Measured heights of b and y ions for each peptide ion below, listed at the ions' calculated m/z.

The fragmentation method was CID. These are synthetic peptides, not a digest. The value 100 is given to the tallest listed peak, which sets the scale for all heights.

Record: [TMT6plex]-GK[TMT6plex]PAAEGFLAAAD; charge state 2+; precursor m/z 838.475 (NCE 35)
(506.813,6) "b6^2+"
(535.324,6) "b7^2+"
(608.858,22) "b8^2+"
(644.450,6) "b2"
(664.330,2) "y7"
(665.400,55) "b9^2+"
(700.919,94) "b10^2+"
(736.437,100) "b11^2+"
(771.956,54) "b12^2+"
(812.539,2) "b4"
(883.577,3) "b5"
(1012.619,4) "b6"
(1032.500,2) "y11"
(1069.641,1) "b7"
(1216.709,3) "b8"
(1329.793,2) "b9"

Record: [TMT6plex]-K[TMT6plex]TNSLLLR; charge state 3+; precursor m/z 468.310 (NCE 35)
(175.119,20) "y1"
(288.203,1) "y2"
(294.218,6) "b1^2+"
(344.742,4) "b2^2+"
(358.227,2) "y6^2+"
(401.287,12) "y3"
(408.751,2) "y7^2+"
(445.279,22) "b4^2+"
(501.821,75) "b5^2+"
(514.371,9) "y4"
(558.363,100) "b6^2+"
(587.428,11) "b1"
(601.403,16) "y5"
(614.905,64) "b7^2+"
(715.446,3) "y6"
(816.494,7) "y7"
(1115.719,1) "b6"

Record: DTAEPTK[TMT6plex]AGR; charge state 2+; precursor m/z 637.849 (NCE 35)
(303.178,1) "y3"
(417.162,1) "b4"
(429.772,39) "y6^2+"
(486.764,1) "b7^2+"
(494.293,4) "y7^2+"
(522.282,5) "b8^2+"
(529.811,8) "y8^2+"
(550.793,2) "b9^2+"
(580.335,100) "y9^2+"
(615.262,23) "b6"
(858.536,11) "y6"
(987.578,2) "y7"
(1100.578,6) "b9"

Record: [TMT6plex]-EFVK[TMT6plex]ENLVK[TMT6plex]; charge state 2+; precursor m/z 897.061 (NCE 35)
(359.213,19) "b1"
(376.276,67) "y1"
(475.344,27) "y2"
(481.807,4) "b4^2+"
(506.281,20) "b2"
(546.329,2) "b5^2+"
(588.428,12) "y3"
(594.889,13) "y6^2+"
(603.350,26) "b6^2+"
(605.350,22) "b3"
(644.424,4) "y7^2+"
(659.892,61) "b7^2+"
(702.471,43) "y4"
(709.426,37) "b8^2+"
(717.958,100) "y8^2+"
(831.514,33) "y5"
(962.608,33) "b4"
(1091.650,49) "b5"
(1188.772,48) "y6"
(1205.693,32) "b6"
(1287.840,19) "y7"
(1318.777,48) "b7"
(1417.846,89) "b8"
(1434.908,33) "y8"

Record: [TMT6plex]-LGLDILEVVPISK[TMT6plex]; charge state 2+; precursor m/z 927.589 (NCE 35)
(343.254,8) "b1"
(376.276,18) "y1"
(400.276,5) "b2"
(436.294,4) "y6^2+"
(463.308,16) "y2"
(513.360,9) "b3"
(557.358,1) "y8^2+"
(576.392,5) "y3"
(628.387,80) "b4"
(671.413,2) "y10^2+"
(673.445,100) "y4"
(741.471,25) "b5"
(756.466,3) "y12^2+"
(772.513,38) "y5"
(854.555,39) "b6"
(871.581,30) "y6"
(983.597,44) "b7"
(1000.624,35) "y7"
(1082.666,39) "b8"
(1113.708,19) "y8"
(1181.734,58) "b9"
(1226.792,46) "y9"
(1278.787,12) "b10"
(1341.819,10) "y10"
(1391.871,11) "b11"
(1454.903,2) "y11"
(1478.903,7) "b12"
(1511.925,9) "y12"